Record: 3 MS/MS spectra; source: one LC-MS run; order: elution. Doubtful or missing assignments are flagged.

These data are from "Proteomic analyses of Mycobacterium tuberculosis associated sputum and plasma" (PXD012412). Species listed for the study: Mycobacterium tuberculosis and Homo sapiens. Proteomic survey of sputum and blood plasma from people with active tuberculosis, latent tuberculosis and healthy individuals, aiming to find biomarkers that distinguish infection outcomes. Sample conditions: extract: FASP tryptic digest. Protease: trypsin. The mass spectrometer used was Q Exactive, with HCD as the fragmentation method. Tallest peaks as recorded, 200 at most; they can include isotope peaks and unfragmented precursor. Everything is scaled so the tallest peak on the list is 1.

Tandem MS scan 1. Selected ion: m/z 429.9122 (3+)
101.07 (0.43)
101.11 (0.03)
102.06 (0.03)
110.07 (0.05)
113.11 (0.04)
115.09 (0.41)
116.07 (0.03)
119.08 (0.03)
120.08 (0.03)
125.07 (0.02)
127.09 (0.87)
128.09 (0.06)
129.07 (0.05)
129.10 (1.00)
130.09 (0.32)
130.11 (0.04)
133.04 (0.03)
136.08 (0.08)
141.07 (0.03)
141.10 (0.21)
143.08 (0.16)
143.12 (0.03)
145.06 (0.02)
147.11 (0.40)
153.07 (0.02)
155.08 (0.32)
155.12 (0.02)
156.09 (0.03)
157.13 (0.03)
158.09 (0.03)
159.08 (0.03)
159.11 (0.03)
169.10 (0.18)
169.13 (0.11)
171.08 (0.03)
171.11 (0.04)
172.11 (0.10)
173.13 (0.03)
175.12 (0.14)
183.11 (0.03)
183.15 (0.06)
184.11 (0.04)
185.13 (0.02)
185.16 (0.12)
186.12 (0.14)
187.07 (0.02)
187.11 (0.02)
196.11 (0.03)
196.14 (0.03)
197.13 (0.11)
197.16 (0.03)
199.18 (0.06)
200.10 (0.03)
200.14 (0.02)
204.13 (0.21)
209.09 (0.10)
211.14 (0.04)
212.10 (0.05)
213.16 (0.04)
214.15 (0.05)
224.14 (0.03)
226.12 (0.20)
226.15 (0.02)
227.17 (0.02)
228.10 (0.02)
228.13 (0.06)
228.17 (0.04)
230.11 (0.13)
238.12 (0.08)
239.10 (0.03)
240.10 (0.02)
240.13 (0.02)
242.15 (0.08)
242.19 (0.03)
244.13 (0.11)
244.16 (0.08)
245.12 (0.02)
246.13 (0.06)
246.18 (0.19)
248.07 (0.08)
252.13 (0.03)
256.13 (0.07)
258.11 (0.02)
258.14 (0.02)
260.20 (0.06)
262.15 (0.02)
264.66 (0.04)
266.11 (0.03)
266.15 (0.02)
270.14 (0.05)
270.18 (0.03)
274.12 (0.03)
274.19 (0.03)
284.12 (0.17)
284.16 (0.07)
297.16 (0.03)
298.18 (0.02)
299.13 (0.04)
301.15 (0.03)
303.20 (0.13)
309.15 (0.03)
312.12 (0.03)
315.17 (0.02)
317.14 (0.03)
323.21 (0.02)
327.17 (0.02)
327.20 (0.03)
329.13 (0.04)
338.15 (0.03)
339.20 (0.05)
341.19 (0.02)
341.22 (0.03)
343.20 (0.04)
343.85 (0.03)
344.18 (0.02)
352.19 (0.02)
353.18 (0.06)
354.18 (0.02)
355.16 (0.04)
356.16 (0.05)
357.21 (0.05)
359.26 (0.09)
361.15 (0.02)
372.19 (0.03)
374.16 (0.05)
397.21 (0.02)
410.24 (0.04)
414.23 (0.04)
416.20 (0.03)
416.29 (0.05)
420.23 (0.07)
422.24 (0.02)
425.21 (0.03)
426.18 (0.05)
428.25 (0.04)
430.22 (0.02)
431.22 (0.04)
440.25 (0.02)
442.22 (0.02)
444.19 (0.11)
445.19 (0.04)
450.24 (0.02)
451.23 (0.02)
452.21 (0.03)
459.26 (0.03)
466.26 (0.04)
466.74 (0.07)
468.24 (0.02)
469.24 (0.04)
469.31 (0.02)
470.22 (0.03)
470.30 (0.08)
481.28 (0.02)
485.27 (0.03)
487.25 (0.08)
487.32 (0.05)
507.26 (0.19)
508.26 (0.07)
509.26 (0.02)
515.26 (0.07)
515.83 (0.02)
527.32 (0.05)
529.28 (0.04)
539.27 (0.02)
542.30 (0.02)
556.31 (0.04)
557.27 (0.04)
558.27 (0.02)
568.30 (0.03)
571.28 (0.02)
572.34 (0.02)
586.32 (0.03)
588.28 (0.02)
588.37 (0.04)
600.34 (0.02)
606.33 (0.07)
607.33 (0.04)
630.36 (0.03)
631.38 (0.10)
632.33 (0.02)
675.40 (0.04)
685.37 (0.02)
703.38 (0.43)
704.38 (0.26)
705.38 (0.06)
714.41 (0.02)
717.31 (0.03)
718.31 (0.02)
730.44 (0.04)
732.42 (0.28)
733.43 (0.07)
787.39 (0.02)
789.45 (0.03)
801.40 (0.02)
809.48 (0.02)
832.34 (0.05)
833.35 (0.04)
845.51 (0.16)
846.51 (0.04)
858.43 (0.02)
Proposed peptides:
1. (cam)-AADKLGSTQIVK [uncertain]
2. AADK(cam)LGSTQIVK [outside chance]
3. AAD(cam)KLGSTQIVK [outside chance]
What each peak is (top candidate): 101.07 = a1, 101.11 = immonium K, 129.07 = b1, 129.10 = y1-H2O, 130.09 = y1-NH3, 130.11 = y1-H2O 13C, 147.11 = y1, 172.11 = a2, 200.10 = b2, 228.17 = y2-H2O, 240.13 = int. LGS-H2O, 244.16 = y4 2+, 246.18 = y2, 258.14 = int. LGS, 270.14 = b5-NH3 2+, 299.13 = int. STQ-H2O, 315.17 = int. ADK, 317.14 = int. STQ, 341.22 = int. QIV, 343.20 = int. TQI, 357.21 = int. DKL, 359.26 = y3, 374.16 = int. GSTQ, 414.23 = int. DKLG, 425.21 = b4-H2O, 469.31 = y4-H2O, 470.30 = y4-NH3, 487.32 = y4, 556.31 = b5, 588.37 = y5, 675.40 = y6, 714.41 = y7-H2O, 732.42 = y7, 733.43 = y7 13C, 801.40 = b8, 845.51 = y8, 846.51 = y8 13C

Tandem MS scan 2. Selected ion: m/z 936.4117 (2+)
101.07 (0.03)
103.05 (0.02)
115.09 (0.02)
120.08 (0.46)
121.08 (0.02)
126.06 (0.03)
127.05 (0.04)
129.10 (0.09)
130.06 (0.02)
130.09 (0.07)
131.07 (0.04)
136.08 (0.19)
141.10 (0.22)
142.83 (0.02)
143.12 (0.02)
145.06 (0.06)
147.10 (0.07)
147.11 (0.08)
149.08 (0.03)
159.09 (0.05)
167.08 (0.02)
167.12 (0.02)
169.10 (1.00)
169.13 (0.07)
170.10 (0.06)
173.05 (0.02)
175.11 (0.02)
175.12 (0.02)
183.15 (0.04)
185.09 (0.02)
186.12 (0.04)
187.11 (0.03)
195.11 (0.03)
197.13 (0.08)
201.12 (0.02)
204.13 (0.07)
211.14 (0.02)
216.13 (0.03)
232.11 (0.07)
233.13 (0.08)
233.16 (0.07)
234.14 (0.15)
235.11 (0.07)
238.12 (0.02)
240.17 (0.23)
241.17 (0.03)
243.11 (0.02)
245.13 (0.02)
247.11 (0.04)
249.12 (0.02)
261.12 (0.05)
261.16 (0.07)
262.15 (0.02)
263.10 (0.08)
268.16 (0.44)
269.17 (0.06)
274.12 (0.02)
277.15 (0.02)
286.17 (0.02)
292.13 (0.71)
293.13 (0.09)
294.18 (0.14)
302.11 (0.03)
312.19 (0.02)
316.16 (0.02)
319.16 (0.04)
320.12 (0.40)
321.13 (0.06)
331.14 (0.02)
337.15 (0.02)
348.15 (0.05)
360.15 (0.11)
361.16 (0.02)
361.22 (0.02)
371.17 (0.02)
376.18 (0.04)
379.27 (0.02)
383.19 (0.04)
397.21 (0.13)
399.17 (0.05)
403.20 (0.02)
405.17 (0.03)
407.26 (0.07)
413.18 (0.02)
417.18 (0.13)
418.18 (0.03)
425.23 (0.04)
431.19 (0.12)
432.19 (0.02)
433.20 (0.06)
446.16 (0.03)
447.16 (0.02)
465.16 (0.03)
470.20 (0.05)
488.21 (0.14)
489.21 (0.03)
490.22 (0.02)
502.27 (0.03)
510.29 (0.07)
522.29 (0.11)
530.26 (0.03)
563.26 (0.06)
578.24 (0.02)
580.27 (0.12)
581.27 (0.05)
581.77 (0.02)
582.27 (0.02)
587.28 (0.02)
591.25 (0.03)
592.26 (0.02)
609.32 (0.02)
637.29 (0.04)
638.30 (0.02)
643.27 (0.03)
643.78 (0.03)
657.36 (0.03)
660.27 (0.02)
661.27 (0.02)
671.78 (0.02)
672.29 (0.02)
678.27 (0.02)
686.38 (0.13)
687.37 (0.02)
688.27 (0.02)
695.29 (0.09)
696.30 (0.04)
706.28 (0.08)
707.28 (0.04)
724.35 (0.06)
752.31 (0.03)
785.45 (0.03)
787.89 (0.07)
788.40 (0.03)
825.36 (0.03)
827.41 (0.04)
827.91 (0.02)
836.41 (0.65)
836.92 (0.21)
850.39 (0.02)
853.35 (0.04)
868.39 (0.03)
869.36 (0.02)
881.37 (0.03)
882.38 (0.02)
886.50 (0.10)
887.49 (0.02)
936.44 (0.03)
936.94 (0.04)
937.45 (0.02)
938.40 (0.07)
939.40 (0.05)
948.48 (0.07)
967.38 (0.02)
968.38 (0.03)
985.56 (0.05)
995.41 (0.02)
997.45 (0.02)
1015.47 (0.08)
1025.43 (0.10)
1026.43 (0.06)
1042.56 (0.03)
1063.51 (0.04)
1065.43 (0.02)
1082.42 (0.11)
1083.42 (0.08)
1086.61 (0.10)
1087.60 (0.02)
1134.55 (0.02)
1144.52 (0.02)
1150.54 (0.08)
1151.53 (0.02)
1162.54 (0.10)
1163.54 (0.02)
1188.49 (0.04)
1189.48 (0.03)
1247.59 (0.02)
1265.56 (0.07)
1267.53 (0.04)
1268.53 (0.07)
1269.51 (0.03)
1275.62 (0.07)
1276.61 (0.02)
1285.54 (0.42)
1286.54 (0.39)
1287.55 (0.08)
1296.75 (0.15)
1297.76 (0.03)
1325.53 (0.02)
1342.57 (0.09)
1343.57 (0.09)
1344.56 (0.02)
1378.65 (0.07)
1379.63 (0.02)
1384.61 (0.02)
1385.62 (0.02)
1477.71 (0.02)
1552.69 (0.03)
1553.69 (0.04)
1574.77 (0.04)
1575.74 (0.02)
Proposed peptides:
1. (cam)-DFPAVPYSGWDFNDGK [uncertain]
2. D(cam)FPAVPYSGWDFNDGK [outside chance]
What each peak is (top candidate): 120.08 = immonium F, 121.08 = immonium F 13C, 129.10 = y1-H2O, 130.09 = y1-NH3, 136.08 = immonium Y, 145.06 = a1, 147.11 = y1, 159.09 = immonium W, 173.05 = b1, 186.12 = y2-H2O, 187.11 = y2-NH3, 204.13 = y2, 268.16 = int. PAV, 269.17 = int. PAV 13C, 292.13 = a2, 293.13 = a2 13C, 302.11 = b2-H2O, 316.16 = int. FPA, 319.16 = y3, 320.12 = b2, 321.13 = b2 13C, 331.14 = int. SGW, 348.15 = int. PYS, 399.17 = b3-H2O, 405.17 = int. PYSG, 417.18 = b3, 418.18 = b3 13C, 433.20 = y4, 446.16 = int. SGWD, 470.20 = b4-H2O, 488.21 = b4, 580.27 = y5, 581.27 = y5 13C, 587.28 = b5, 591.25 = int. PYSGW, 592.26 = int. PYSGW 13C, 643.27 = y11 2+, 643.78 = y11 2+ 13C, 678.27 = y6-NH3, 695.29 = y6, 696.30 = y6 13C, 706.28 = int. PYSGWD, 707.28 = int. PYSGWD 13C, 850.39 = y15 2+, 881.37 = y7, 882.38 = y7 13C, 938.40 = y8, 939.40 = y8 13C, 1025.43 = y9, 1026.43 = y9 13C, 1188.49 = y10, 1189.48 = y10 13C, 1267.53 = y11-H2O, 1285.54 = y11, 1286.54 = y11 13C, 1287.55 = y11 13C2, 1384.61 = y12, 1385.62 = y12 13C, 1552.69 = y14, 1553.69 = y14 13C

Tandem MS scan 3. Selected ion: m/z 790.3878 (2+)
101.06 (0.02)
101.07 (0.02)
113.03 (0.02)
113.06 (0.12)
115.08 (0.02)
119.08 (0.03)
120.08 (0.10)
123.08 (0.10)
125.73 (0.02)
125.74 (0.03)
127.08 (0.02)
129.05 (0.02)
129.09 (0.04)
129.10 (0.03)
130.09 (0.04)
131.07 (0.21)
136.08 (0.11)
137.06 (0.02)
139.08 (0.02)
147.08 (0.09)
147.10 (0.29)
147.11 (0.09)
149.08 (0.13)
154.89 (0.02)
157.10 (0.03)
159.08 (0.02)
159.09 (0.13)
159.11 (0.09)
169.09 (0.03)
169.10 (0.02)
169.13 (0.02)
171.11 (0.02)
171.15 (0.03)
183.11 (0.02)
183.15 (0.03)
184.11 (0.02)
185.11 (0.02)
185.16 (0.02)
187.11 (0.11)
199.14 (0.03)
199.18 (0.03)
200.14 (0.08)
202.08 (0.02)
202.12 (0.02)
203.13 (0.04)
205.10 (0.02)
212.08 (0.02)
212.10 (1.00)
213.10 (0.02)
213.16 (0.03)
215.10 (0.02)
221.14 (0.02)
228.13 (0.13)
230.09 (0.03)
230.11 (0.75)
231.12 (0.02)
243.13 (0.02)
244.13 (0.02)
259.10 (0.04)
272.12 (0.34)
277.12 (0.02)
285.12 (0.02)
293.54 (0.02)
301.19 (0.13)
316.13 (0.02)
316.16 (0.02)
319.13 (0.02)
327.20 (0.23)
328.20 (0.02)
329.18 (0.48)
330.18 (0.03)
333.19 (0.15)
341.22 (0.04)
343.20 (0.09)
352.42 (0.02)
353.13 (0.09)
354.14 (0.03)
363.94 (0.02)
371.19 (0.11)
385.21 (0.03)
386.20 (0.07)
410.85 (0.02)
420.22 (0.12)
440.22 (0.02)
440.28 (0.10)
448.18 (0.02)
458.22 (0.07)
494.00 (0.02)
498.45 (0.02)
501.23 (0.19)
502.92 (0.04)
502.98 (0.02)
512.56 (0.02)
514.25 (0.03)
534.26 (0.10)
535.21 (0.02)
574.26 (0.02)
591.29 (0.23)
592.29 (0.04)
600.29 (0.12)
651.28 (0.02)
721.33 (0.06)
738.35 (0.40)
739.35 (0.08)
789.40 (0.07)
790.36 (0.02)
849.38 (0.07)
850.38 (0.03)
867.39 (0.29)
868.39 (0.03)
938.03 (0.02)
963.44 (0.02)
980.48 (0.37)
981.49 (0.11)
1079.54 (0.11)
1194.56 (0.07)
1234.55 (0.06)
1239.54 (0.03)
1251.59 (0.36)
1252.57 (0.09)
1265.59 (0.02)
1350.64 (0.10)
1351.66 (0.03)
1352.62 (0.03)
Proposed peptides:
1. (carb)-SVVGDVLEFGNSWK [probable]
Modifications: carbamylation on the N-terminus; Elemental formula: C71H106N18O23; Monoisotopic mass: 1578.7678 Da; Mass error: -4.3 ppm; Matched intensity: 65%
What each peak is: 120.08 = immonium F, 129.10 = y1-H2O, 130.09 = y1-NH3, 147.11 = y1, 157.10 = int. VG, 159.09 = immonium W, 171.15 = int. VV-CO, 185.16 = int. VL-CO, 187.11 = int. DV-CO, 199.14 = int. VV, 202.08 = int. NS, 202.12 = a2, 212.10 = b2-H2O, 213.10 = b2-H2O 13C, 213.16 = int. VL, 215.10 = int. DV, 230.11 = b2, 231.12 = b2 13C, 243.13 = int. LE, 259.10 = int. GNS, 272.12 = int. VGD, 277.12 = int. EF, 301.19 = a3, 316.16 = y2-NH3, 329.18 = b3, 330.18 = b3 13C, 333.19 = y2, 371.19 = int. VVGD, 385.21 = int. GDVL, 386.20 = b4, 420.22 = y3, 448.18 = int. EFGN, 501.23 = b5, 534.26 = y4, 574.26 = y5-NH3, 591.29 = y5, 592.29 = y5 13C, 600.29 = b6, 721.33 = y6-NH3, 738.35 = y6, 739.35 = y6 13C, 849.38 = y7-H2O, 850.38 = y7-H2O 13C, 867.39 = y7, 868.39 = y7 13C, 963.44 = y8-NH3, 980.48 = y8, 1079.54 = y9, 1194.56 = y10, 1251.59 = y11